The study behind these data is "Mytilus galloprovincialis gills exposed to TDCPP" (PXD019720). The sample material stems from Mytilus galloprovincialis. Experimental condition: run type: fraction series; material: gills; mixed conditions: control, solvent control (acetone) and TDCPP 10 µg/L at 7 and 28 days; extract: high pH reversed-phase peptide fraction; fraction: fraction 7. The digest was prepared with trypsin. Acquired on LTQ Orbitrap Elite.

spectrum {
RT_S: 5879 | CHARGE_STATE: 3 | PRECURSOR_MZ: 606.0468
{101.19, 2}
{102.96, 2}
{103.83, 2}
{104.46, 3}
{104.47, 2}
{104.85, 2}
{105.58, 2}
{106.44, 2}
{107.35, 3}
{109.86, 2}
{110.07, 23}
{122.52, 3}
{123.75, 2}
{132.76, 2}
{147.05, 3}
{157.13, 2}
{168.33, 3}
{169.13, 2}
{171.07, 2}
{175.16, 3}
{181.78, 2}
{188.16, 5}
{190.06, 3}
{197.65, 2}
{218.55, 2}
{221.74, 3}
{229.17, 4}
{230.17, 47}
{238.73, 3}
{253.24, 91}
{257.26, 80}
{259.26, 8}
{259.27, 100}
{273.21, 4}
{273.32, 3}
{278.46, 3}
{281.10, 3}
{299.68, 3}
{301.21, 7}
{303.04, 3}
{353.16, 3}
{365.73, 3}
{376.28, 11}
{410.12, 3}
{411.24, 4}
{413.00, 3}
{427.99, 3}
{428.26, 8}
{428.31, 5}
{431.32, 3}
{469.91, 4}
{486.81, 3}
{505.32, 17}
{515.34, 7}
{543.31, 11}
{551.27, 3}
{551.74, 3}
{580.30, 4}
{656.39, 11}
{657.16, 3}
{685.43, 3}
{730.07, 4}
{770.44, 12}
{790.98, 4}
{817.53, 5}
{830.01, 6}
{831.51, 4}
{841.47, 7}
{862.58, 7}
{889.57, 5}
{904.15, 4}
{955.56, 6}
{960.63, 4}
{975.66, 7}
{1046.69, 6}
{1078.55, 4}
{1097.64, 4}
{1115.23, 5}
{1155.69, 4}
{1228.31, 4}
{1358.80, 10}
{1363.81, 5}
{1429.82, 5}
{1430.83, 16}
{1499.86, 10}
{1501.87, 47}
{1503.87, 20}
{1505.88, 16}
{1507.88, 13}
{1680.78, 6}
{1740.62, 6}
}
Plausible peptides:
#1 (tmt)-AGGGALNALK(tmt)EK(tmt) (90%)
Formula: C72[13C]12H145N18[15N]3O22
Calculated monoisotopic mass: 1815.1187 Da
Matched intensity: 19%
From protein: Tropomyosin (MGAL_10B038529, A0A8B6F9E9)
Residues whose order the peaks leave open: G2-A5
Fragment assignments: 376.28 -> y1 +K(tmt) | 505.32 -> y2 +E | 862.58 -> y3 +K(tmt) | 975.66 -> y4 +L | 1046.69 -> y5 +A | 301.21 -> b1 +(tmt)-A | 543.31 -> b5 | 656.39 -> b6 +L | 770.44 -> b7 +N | 841.47 -> b8 +A | 515.34 -> y5-17^2+ | 273.21 -> a1 | 230.17 -> tag ion